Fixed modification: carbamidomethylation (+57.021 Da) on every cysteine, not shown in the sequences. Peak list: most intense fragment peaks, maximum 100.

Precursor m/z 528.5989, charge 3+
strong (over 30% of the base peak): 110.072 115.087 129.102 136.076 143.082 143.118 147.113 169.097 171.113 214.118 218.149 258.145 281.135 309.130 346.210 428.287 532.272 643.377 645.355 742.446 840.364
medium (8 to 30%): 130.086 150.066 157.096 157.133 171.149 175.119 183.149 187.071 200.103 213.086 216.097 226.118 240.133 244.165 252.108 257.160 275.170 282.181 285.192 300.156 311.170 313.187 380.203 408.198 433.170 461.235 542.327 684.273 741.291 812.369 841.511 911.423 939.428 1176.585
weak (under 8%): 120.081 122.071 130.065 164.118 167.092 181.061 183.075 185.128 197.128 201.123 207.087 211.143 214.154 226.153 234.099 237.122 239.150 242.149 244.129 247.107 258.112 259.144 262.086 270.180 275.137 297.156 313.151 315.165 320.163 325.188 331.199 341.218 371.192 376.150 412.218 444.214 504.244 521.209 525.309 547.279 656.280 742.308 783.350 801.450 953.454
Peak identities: 147.113 [y1 +K]; 275.170 [y2 +Q]; 346.210 [y3 +A]; 461.235 [y4 +D]; 532.272 [y5 +A]; 645.355 [y6 +L]; 801.450 [y8 +GV]; 1176.585 [y11 +PDY]; 157.096 [b2 +VG]; 214.118 [b3 +G]; 408.198 [b5 +GH]; 783.350 [b8 +PDY]; 840.364 [b9 +G]; 939.428 [b10 +V]; 130.086 [y1-NH3]; 257.160 [y2-H2O]; 258.145 [y2-NH3]; 444.214 [y4-NH3]; 129.102 [a2]; 380.203 [a5]; 812.369 [a9]; 252.108 [GGH internal]; 270.180 [GVL internal]; 300.156 [LAD internal]; 309.130 [GGGH internal]; 320.163 [YGV internal]; 341.218 [GVLA internal]; 371.192 [LADA internal]; 376.150 [PDY internal]; 433.170 [PDYG internal]; 110.072 [imm. H]; 136.076 [imm. Y]
Putative peptide: VGGGHPDYGVLADAQK, probability 99%
Elemental formula: C69H106N20O23
Calculated monoisotopic mass: 1582.7740 Da
Cleavages seen: 11 of 15
Order not fixed by the main ion series: V1-G2, G4-H5, P6-Y8

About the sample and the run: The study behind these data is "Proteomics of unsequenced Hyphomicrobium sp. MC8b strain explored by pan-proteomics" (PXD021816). Organism of origin: Hyphomicrobium sp. MC8b. Experimental condition: strain: MC8b; material: cells; medium: mineral minimal medium; time: exponential phase; genome: PRJEB40967. Enzyme: trypsin. The instrument was Q Exactive HF.